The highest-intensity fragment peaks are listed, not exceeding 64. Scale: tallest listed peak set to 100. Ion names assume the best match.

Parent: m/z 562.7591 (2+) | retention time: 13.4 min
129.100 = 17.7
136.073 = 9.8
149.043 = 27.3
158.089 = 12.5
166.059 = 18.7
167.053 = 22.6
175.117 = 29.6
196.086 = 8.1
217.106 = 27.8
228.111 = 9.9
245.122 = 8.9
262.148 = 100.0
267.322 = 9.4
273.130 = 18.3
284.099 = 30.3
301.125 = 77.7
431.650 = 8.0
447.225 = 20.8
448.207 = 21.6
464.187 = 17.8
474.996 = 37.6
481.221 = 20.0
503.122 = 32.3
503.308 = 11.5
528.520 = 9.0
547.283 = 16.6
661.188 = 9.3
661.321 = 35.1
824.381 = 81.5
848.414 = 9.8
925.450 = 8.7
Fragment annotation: 175.117: y1 | 262.148: y2 | 448.207: y4 | 547.283: y5 | 661.321: y6 | 824.381: y7 | 481.221: y8^2 | 301.125: b2 | 464.187: b3 | 158.089: y1-17 | 245.122: y2-17 | 273.130: a2 | 136.073: immonium Y
Sequences that fit:
1. YHYNVADSR - 99%
Elemental formula: C49H69N15O16
Order not shown by the fragments: A6-D7

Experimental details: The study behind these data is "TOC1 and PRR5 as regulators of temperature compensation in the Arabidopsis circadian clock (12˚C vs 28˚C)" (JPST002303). The biological source of the sample is Arabidopsis thaliana. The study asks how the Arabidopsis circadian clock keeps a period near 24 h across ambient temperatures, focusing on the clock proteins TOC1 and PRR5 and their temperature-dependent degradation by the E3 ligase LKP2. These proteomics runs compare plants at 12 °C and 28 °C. The protease used was trypsin. The instrument in this experiment was Orbitrap Exploris 480; ions were fragmented by HCD.